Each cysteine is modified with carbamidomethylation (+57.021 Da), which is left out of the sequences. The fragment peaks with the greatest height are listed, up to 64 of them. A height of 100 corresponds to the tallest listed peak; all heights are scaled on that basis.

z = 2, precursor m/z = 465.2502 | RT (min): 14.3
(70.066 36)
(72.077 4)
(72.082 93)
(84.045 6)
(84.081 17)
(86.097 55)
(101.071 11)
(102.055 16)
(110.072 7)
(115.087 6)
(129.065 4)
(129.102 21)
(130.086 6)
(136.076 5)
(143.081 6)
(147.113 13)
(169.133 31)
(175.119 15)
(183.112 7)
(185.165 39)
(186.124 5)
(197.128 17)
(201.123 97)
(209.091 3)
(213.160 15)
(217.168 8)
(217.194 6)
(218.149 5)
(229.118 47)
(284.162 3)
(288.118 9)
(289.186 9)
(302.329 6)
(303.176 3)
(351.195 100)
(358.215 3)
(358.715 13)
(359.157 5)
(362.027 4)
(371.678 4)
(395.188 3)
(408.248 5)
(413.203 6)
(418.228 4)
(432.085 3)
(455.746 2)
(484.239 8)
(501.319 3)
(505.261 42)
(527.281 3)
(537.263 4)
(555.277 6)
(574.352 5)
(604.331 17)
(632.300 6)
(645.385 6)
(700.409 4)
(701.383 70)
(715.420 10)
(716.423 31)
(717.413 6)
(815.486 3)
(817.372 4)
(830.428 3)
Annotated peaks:
147.11 → y1 +K
218.15 → y2 +A
289.19 → y3 +A
418.23 → y4 +E
505.26 → y5 +S
604.33 → y6 +V
701.38 → y7 +P
351.20 → y7 2+
830.43 → y8 +E
229.12 → b2 +VE
129.10 → y1-H2O
130.09 → y1-NH3
201.12 → a2
115.09 → internal AA-CO
143.08 → internal AA
169.13 → internal PV-CO
197.13 → internal PV
284.16 → internal PVS
288.12 → internal SEA
359.16 → internal SEAA
413.20 → internal EPVS
484.24 → internal PVSEA
555.28 → internal PVSEAA
70.07 → immonium P
72.08 → immonium V
84.05 → immonium E-H2O
84.08 → immonium K-NH3
102.06 → immonium E
Likeliest peptide: VEPVSEAAK - 0.99
PTMs: none | Theoretical neutral mass: 928.4866 Da | Explained intensity: 69% | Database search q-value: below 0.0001 | Protein: SSU ribosomal protein S17P/S11 (QR46_4117, A0A132NPI8) | Location: 216-224 | Species: Giardia duodenalis | Stretches of unproven order: none

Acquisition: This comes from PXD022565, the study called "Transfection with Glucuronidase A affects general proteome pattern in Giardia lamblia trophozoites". The sample analysed here came from Giardia duodenalis assemblage B. The sample: strain: WBC6; material: trophozoites; genotype: wild type (untransfected); medium: modified TYI-S-33. Protease used: trypsin. Instrument: Q Exactive HF; fragmentation: HCD.